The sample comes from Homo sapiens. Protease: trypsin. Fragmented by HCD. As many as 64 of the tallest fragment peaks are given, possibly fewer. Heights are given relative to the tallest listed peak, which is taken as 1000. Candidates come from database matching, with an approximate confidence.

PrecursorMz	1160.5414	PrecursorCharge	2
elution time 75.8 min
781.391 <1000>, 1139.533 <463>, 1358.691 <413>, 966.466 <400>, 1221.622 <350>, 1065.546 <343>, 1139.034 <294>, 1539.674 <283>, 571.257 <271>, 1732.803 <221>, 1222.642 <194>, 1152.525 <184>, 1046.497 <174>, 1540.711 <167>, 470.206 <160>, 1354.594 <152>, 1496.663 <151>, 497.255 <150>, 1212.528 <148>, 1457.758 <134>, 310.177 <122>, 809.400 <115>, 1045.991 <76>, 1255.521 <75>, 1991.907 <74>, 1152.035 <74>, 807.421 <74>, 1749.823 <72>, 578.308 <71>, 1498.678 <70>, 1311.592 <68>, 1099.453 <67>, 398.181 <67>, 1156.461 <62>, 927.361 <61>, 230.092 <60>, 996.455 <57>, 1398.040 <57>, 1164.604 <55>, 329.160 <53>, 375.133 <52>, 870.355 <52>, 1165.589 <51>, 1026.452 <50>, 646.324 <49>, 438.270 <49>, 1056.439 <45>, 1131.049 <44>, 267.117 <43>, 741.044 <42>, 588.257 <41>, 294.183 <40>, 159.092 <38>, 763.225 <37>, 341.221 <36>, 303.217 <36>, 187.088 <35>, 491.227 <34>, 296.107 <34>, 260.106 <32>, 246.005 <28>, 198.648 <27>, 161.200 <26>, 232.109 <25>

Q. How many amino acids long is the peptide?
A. Its length is 19 residues.

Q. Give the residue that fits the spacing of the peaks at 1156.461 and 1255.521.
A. Observed difference: 99.060. Matching residue: valine (V). Residue mass: 99.068.

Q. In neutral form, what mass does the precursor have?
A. It is 2319.068 Da, since (m/z − 1.00728) × 2 gives that value.

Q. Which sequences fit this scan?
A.
#1 (+43.01)-WVC(+57.02)VDC(+57.02)VHGVVGQPLTC(+57.02)YK - 99%

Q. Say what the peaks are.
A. 310.177 is y2 +YK, 470.206 is y3 +C(+57.02), 571.257 is y4 +T, 781.391 is y6 +PL, 966.466 is y8 +GQ, 1065.546 is y9 +V, 1164.604 is y10 +V, 1221.622 is y11 +G, 1358.691 is y12 +H, 1457.758 is y13 +V, 809.400 is y14++ +C(+57.02), 1732.803 is y15 +D, 1991.907 is y17 +C(+57.02)V, 996.455 is y17++, 1045.991 is y18++ +V, 230.092 is b1 +(+43.01)-W, 329.160 is b2 +V, 588.257 is b4 +C(+57.02)V, 1099.453 is b8, 1156.461 is b9 +G, 1255.521 is b10 +V, 1354.594 is b11 +V, 1539.674 is b13 +GQ, 1749.823 is b15 +PL, 1152.035 is precursor-NH3++, 232.109 is VC(+57.02)-CO internal, 260.106 is VC(+57.02) internal, 375.133 is C(+57.02)VD internal, 159.092 is immonium W, 1046.497 is y18++ M+1

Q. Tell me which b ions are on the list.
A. b1, b2, b4, b8, b9, b10, b11, b13 and b15.

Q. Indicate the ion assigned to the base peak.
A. mz=781.391; ion=y6; description=the last 6 residues (PLTCYK), charge 1+